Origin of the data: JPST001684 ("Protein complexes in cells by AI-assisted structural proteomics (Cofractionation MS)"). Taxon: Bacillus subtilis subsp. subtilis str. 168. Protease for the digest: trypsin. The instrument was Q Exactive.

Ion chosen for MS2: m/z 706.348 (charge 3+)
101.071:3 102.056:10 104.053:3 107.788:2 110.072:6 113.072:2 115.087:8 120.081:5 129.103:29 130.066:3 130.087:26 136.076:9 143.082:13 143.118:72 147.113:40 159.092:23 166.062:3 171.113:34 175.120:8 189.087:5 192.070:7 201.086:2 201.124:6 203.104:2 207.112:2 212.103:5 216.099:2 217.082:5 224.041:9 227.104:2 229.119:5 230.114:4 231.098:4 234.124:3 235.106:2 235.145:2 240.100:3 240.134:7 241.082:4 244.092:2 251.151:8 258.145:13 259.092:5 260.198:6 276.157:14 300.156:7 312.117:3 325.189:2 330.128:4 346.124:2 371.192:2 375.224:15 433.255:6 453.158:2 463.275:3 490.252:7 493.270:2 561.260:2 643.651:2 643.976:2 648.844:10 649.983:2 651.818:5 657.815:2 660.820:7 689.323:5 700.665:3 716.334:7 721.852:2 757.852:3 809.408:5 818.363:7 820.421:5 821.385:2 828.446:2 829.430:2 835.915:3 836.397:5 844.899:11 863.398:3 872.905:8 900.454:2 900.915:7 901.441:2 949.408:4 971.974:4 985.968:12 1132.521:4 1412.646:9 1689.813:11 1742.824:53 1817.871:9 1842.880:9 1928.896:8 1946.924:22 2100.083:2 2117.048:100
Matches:
  AVEEAGIEPVDRPEIDVEK with a sodium ion in place of a proton (+21.982 Da) (unlocalised) (good)
Protein match: Trigger factor (tig, P80698)
Protein positions: 79-97
Protein's organism: Bacillus subtilis
Marked peaks: imm E = 102.06 | y1-H2O+ = 129.10 | y2-NH3++ = 130.07 | y1-NH3+ = 130.09 | a2+ = 143.12 | y1+ = 147.11 | b2+ = 171.11 | int. EA = 201.09 | int. VE-CO = 201.12 | int. PE = 227.10 | int. VE = 229.12 | int. EE-CO = 231.10 | int. EE-H2O = 241.08 | y2-H2O+ = 258.15 | int. EE = 259.09 | y2+ = 276.16 | b3+ = 300.16 | int. EEA-H2O = 312.12 | int. EEA = 330.13 | int. EAGI = 371.19 | y3+ = 375.22 | y4+ = 490.25 | y8++ = 493.27 | y11++ = 648.84 | b14++ = 757.85 | y14++ = 809.41 | y7+ = 829.43 | y15-H2O++ = 835.92 | b16-NH3++ = 863.40 | b18++ = 985.97 | b11+ = 1132.52 | b16+ = 1742.82 | y17+ = 1946.92 | precursor+ = 2117.05